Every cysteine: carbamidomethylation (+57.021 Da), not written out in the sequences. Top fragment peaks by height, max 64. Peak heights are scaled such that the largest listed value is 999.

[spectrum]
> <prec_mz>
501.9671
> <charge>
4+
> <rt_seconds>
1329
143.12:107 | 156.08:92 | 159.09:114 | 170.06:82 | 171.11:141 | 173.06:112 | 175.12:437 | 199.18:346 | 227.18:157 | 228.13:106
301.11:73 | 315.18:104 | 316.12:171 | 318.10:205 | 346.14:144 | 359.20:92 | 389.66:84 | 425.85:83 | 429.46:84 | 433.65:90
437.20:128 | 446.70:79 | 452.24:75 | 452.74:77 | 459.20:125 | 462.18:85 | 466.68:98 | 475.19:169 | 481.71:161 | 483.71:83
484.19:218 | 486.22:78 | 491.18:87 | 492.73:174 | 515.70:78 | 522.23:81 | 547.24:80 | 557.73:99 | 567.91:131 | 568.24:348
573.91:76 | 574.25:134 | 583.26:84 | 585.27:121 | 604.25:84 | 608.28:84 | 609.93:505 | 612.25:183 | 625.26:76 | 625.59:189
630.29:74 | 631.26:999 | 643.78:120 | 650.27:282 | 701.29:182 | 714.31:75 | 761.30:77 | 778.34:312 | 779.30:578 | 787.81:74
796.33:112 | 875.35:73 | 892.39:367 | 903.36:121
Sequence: IGDQW[Trp->Kynurenin]DKQHDM[Oxidation]GHMMR
Certainty: 0.85
Modified residues: oxidation to kynurenine on W5 and oxidation on M11 | Elemental formula: C81H125N27O27S3 | Calculated mass: 2003.8400 Da | Precursor mass error: -0.4 ppm | Backbone bonds with an ion: 10 of 15 | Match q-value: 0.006 | Measured neutral mass: 2003.839 Da
Peak labels: a(2)+ 143.12, Imm-W 159.09, b(2)+ 171.11, y(1)+ 175.12, internal-GDQ 301.11, y(6)++ 389.66, y(3)+ 437.20, y(8)++ 515.70, y(13)+++ 573.91, y(14)+++ 612.25, y(15)+++ 631.26, y(10)++ 643.78, y(11)++ 701.29, y(12)-NH3++ 787.81, y(12)++ 796.33

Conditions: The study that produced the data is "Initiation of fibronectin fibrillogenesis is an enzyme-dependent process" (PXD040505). The biological source of the sample is Homo sapiens. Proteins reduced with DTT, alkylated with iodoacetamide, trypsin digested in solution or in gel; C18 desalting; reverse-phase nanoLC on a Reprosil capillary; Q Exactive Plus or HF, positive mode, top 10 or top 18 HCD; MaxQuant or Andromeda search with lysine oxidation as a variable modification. The proteins underwent trypsin digestion. Frag. method: HCD.